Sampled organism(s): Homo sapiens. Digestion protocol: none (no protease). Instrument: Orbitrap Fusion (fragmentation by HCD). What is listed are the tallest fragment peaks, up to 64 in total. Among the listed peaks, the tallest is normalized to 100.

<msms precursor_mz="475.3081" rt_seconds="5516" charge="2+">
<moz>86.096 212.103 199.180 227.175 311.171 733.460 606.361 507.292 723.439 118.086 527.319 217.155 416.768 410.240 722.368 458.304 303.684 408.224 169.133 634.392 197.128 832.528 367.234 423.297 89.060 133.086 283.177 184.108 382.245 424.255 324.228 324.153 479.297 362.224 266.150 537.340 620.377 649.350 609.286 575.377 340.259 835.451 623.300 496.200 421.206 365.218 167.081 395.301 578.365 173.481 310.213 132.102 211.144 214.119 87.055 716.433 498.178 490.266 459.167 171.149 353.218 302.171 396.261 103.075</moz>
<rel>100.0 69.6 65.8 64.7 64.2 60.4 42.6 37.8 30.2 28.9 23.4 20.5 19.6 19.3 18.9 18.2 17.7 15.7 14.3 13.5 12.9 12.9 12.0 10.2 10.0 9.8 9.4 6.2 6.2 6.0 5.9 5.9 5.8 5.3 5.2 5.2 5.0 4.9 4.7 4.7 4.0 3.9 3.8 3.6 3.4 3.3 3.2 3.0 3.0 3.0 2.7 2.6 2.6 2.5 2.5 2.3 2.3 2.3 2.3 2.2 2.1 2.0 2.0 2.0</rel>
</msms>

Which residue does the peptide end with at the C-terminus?
V (valine).

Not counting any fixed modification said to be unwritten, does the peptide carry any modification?
No, nothing to report.

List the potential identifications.
1) ILPVPNVVV	99%

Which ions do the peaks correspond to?
86.096 = imm(L/I), 87.055 = imm(N), 118.086 = y1, 169.133 = int PV-CO, 184.108 = int PN-CO, 197.128 = int PV, 199.180 = a2, 211.144 = int LP, 212.103 = int PN, 214.119 = int NV, 217.155 = y2, 227.175 = b2, 310.213 = int LPV, 311.171 = int VPN, 324.228 = b3, 395.301 = a4, 408.224 = int PVPN, 410.240 = int VPNV, 423.297 = b4, 507.292 = int PVPNV, 527.319 = y5, 606.361 = int PVPNVV, 634.392 = b6, 716.433 = b7-NH3, 723.439 = y7, 733.460 = b7, 832.528 = b8

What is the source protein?
Protein RCC2 (RCC2, Q9P258), residues 324 to 332.

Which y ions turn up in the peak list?
y1, y2, y5 and y7.

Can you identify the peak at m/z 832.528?
At m/z 832.528 the ion is b8, which denotes the first 8 residues (ILPVPNVV), charge 1+.

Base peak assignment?
m/z 86.096 is assigned as imm(L/I), that is, the immonium ion of leucine or isoleucine.